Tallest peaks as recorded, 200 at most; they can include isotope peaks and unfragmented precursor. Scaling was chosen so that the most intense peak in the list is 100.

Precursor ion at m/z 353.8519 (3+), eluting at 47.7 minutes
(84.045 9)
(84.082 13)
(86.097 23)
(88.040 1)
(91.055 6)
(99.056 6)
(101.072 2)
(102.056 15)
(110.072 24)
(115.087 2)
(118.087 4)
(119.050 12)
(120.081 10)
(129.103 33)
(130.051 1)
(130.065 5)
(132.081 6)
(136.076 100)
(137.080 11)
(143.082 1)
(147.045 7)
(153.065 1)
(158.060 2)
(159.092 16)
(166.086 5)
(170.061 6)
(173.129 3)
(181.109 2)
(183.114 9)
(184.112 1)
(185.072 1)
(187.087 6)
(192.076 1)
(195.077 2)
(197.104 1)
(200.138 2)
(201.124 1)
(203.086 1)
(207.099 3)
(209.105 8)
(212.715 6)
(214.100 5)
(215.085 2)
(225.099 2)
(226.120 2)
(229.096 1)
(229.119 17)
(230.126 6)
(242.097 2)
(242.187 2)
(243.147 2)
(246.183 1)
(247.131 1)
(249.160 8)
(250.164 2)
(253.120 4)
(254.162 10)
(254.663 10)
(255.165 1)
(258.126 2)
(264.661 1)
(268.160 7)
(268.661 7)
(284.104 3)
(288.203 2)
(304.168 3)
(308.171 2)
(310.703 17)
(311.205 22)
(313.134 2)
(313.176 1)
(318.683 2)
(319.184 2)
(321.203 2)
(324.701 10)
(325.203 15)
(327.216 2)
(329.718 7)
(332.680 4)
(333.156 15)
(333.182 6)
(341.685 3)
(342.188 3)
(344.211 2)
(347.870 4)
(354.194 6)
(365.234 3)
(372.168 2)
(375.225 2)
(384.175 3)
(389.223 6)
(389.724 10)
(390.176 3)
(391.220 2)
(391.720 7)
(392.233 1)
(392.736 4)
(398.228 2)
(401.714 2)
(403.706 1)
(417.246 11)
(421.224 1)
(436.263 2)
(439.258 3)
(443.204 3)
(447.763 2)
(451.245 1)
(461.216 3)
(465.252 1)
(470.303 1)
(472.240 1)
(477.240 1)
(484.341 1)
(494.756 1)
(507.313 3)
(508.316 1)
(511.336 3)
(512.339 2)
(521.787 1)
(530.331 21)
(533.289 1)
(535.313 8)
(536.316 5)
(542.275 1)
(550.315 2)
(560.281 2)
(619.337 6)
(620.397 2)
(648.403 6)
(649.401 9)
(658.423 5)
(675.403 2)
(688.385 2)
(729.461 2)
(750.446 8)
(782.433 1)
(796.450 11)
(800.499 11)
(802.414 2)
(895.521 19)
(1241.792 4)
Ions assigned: Imm-H (110.072), Imm-W (159.092), Imm-K-NH3 (84.082), Imm-F (120.081), a2 (230.126), y1 (166.086), y2 (253.120), y3 (390.176), y4 (461.216), y4-H2O (443.204), y7 (802.414), y6 (688.385), y5 (560.281), b3 (372.168), b2 (258.126), y7 2+ (401.714), y5-H2O (542.275), y8 2+ (494.756)
Likeliest peptide: AWNKVAHSF
P(correct): 0.90
Next best: none in contention
PTMs: none | Elemental formula: C50H70N14O12 | Monoisotopic mass: 1058.5298 Da | Precursor error: +3.9 ppm | Protein: Proliferation-associated protein 2G4 (PA2G4, Q9UQ80) | Position in protein: 169-177 | Taxon: Homo sapiens | Neutral mass: 1058.534 Da | Stretches of unproven order: none

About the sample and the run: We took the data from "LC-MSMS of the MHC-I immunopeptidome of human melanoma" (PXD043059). Sampled organism(s): Homo sapiens. Conditions of this sample: extract: MHC class I immunoprecipitated peptides. No digest: the peptides were measured without adding a protease. Mass spectrometer: orbitrap.